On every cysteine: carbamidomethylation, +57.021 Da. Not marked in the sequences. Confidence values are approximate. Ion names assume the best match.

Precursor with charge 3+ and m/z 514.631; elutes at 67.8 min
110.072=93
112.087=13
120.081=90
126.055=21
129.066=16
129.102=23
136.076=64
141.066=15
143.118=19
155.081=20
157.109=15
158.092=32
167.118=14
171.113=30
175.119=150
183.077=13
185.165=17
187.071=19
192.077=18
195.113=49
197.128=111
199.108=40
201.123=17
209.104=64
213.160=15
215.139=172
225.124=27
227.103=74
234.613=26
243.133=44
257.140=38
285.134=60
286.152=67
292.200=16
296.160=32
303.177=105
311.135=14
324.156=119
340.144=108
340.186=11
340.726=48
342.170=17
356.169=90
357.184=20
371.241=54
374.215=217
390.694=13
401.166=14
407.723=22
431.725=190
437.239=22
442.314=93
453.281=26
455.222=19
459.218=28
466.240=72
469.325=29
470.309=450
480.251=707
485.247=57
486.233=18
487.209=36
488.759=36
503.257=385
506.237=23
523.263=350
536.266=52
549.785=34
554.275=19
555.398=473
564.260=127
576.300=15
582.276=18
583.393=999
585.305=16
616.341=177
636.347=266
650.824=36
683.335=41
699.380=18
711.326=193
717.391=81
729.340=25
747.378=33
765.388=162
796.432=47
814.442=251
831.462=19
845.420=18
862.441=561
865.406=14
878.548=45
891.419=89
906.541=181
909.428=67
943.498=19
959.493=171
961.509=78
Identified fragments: y1 +R at 175.119 | y3 +GA at 303.177 | y4 +Y at 466.240 | y5 +G at 523.263 | y6 +L at 636.347 | y7 +E at 765.388 | y8 +P at 862.441 | y8++ at 431.725 | y9 +P at 959.493 | y9++ at 480.251 | b3 +RTL at 371.241 | b4 +V at 470.309 | b5 +I at 583.393 | b5++ at 292.200 | b6++ +P at 340.726 | b8 +PE at 906.541 | y1-H2O at 157.109 | y1-NH3 at 158.092 | y3-NH3 at 286.152 | y5-NH3 at 506.237 | y7-H2O at 747.378 | y8-NH3 at 845.420 | b4-NH3 at 453.281 | a4 at 442.314 | a5 at 555.398 | a8 at 878.548 | GA internal at 129.066 | LG-CO internal at 143.118 | PP-CO internal at 167.118 | LG internal at 171.113 | LV-CO internal at 185.165 | PP internal at 195.113 | TL-H2O internal at 197.128 | PE-CO internal at 199.108 | LV internal at 213.160 | TL internal at 215.139 | EL-H2O internal at 225.124 | PE internal at 227.103 | EL internal at 243.133 | PPE internal at 324.156 | PEL internal at 340.186 | IPPE internal at 437.239 | R-NH3 immonium at 112.087 | Y immonium at 136.076
Putative IDs:
1. RTLVIPPELGYGAR: almost certain
Modifications: none | Calculated monoisotopic mass: 1540.8726 Da | Bond coverage: 10 of 13 | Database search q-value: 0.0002 | From protein: Peptidyl-prolyl cis-trans isomerase (F7D13_08795, A0ABX6EHS9) | Location: 110-123

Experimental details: The sample material stems from Methylocystis hydrogenophila. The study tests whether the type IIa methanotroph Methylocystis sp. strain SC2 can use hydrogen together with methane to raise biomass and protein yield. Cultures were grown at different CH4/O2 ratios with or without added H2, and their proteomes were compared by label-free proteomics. Recorded for this sample: strain: SC2; material: cells. Protein cleavage by trypsin. Acquisition was done on Q Exactive.